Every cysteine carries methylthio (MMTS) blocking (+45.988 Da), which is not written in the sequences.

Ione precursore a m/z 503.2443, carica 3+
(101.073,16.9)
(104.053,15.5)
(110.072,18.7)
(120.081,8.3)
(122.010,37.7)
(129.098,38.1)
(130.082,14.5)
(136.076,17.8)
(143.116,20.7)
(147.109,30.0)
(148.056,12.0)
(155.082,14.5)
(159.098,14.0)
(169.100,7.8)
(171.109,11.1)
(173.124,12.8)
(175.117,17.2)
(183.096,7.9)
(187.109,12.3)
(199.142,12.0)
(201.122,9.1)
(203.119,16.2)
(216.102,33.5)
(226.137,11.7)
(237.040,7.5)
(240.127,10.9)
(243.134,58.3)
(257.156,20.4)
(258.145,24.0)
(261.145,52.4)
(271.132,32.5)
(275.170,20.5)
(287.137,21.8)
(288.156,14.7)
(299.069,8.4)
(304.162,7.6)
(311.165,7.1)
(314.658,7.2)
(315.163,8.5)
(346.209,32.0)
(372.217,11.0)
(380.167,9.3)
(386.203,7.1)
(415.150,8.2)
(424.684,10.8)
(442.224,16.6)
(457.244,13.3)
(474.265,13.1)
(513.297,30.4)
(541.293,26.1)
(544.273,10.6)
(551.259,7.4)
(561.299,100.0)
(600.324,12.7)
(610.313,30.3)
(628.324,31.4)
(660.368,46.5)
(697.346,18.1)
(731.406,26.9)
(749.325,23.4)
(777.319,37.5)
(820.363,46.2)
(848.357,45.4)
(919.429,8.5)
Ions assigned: 275.170: y2 +QK, 346.209: y3 +A, 474.265: y4 +Q, 561.299: y5 +S, 660.368: y6 +V, 731.406: y7 +A, 442.224: b4, 541.293: b5 +V, 628.324: b6 +S, 777.319: b7 +C, 848.357: b8 +A, 424.684: b8^2, 258.145: y2-NH3, 457.244: y4-NH3, 544.273: y5-NH3, 610.313: b6-H2O, 513.297: a5, 749.325: a7, 820.363: a8, 287.137: internal SQA, 386.203: internal AVSQ, 101.073: immonium Q, 104.053: immonium M
Candidate peptides:
#1 MRPGVSCAVSQAQK, confident, 99%
Modifications: only the fixed ones
Molecular formula: C60H106N20O19S3
Bond coverage: 9 of 13
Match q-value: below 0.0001
Taxon: Gallus gallus
Neutral mass: 1506.711 Da

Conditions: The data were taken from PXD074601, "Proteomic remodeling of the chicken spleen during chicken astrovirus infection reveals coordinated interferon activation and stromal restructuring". Source organism: Gallus gallus. Experimental condition: strain: specific-pathogen-free White Leghorn; material: spleen; time: 4 days post-infection. Digestion protease: trypsin. Instrument: Q Exactive.